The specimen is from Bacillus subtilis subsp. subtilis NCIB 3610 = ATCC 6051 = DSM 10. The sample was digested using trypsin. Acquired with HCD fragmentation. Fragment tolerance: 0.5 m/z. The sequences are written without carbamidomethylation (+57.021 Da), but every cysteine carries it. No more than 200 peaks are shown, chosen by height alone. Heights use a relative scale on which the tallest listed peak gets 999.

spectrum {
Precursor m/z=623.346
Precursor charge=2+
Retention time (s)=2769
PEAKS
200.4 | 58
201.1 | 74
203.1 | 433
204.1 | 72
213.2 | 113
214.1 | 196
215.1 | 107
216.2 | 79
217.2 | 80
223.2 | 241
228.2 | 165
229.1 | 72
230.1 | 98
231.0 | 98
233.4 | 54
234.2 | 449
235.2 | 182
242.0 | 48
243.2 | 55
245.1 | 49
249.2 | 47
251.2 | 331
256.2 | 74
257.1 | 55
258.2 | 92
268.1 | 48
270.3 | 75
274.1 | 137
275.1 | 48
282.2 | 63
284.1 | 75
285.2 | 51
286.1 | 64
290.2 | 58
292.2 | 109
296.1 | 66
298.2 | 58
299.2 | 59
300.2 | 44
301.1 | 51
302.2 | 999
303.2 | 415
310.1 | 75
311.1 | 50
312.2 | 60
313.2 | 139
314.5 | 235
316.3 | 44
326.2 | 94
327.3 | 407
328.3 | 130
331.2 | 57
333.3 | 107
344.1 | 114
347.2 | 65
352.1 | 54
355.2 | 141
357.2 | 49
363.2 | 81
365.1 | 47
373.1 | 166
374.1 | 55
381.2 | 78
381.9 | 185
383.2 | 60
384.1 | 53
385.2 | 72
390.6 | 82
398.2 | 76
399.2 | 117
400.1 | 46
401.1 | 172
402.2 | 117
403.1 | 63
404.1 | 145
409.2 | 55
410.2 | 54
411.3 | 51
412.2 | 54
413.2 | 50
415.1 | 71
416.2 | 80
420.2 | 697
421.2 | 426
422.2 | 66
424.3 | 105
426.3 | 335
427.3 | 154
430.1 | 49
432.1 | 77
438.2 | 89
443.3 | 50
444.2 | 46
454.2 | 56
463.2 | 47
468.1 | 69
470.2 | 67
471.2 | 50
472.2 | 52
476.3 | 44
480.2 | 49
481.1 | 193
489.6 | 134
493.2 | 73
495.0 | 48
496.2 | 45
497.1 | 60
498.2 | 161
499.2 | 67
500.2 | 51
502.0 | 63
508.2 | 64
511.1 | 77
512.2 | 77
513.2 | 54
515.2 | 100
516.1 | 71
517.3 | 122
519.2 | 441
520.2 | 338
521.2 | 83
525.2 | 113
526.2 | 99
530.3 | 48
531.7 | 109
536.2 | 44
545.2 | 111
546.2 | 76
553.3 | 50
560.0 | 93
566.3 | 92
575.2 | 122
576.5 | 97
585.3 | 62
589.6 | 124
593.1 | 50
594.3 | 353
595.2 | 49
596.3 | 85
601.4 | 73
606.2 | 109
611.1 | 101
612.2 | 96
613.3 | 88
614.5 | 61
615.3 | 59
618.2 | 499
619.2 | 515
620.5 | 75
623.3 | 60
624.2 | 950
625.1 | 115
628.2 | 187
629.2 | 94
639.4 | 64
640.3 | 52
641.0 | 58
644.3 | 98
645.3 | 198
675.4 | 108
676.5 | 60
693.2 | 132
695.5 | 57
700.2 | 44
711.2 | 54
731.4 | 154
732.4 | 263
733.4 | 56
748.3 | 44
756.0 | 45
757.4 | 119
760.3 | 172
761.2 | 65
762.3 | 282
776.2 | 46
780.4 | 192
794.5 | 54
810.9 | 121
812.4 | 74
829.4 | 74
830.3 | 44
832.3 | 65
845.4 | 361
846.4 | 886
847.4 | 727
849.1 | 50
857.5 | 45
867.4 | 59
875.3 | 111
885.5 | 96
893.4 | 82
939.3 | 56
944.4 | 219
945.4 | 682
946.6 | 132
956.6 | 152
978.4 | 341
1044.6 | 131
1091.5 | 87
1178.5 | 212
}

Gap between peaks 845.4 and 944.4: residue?
Peak-to-peak difference 99.0; matches valine (V), residue mass 99.1.

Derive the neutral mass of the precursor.
Evaluating 2 × (m/z − 1.00728) gives 1244.677 Da.

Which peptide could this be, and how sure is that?
* SDVVNIVVWSK - confident, 99%

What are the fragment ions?
b2: 203.1
y2: 234.2
a3: 274.1
b3-18: 284.1
b3: 302.2
a4: 373.1
b4: 401.1
y3: 420.2
b5-18: 497.1
b5-17: 498.2
b5-17 iso1: 499.2
b5: 515.2
y4: 519.2
y5: 618.2
b6: 628.2
b6 iso1: 629.2
y6: 731.4
y7: 845.4
y8: 944.4

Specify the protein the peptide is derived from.
N-acetyl-S-hydroxy-L-cysteine reductase (cmoI, O34639), residues 2 to 12.